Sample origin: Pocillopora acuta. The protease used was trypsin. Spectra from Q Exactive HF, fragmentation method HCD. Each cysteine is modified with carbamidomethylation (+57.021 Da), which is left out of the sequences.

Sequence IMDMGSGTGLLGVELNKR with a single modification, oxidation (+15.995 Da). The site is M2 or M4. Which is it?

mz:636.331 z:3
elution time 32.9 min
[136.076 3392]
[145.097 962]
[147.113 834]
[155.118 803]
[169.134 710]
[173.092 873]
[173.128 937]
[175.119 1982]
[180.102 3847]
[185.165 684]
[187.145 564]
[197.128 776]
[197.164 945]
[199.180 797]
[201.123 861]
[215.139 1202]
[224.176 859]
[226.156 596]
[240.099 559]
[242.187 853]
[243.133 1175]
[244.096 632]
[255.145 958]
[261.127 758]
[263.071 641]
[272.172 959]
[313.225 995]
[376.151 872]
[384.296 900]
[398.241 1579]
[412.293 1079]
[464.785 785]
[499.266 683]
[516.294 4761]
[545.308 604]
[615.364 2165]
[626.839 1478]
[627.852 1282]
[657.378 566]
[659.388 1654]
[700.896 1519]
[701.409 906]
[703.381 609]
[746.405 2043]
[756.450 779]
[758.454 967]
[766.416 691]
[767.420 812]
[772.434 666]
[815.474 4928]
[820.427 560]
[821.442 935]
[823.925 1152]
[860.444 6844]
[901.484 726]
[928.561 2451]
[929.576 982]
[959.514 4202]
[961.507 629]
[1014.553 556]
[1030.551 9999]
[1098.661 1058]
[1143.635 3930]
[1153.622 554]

M2, not M4, is consistent with b2 at 261.127, b3 at 376.151 and y16^2 at 823.925. The site is M2, that is, IM[+15.9949]DMGSGTGLLGVELNKR.

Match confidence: secure, 99%
Fragment annotation: 175.119 -> y1 | 197.128 -> b2-CH4SO | 261.127 -> b2 | 376.151 -> b3 | 464.785 -> y8^2 | 659.388 -> y5 | 700.896 -> y14^2 | 758.454 -> y6 | 766.416 -> y15^2 | 815.474 -> y7 | 823.925 -> y16^2 | 928.561 -> y8 | 1098.661 -> y10
Probably co-isolated: KLAVNMVPFPR (2+), giving 242.187 -> b2 | 272.172 -> y2 | 313.225 -> b3 | 412.293 -> b4 | 516.294 -> y4 | 615.364 -> y5 | 657.378 -> b6 | 746.405 -> y6 | 860.444 -> y7 | 959.514 -> y8 | 1030.551 -> y9 | 1143.635 -> y10